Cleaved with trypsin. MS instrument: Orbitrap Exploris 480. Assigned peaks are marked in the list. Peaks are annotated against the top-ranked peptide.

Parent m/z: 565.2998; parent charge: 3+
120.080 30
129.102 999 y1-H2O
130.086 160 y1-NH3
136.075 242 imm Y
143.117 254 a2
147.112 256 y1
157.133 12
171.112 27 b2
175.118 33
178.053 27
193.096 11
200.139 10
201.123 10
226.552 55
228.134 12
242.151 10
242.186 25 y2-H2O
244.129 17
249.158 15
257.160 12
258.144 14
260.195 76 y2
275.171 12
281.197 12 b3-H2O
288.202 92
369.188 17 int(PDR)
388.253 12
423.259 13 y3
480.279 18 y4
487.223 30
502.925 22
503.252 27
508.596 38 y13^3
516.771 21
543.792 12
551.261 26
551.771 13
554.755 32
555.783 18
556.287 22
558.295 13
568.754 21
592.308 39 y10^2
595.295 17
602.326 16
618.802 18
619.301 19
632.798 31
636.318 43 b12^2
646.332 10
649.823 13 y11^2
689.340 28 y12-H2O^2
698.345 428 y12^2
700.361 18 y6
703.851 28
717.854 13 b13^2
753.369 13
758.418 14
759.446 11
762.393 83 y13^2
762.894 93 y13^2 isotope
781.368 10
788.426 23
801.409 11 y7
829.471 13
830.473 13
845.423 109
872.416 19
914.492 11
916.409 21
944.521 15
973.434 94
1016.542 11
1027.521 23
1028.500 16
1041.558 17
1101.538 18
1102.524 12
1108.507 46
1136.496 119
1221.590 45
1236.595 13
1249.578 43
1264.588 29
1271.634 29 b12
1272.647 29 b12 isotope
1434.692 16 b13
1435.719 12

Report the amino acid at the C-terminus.
K (lysine).

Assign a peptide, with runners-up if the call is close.
GIKPDRPETGYGYIK
Confidence: high, 99%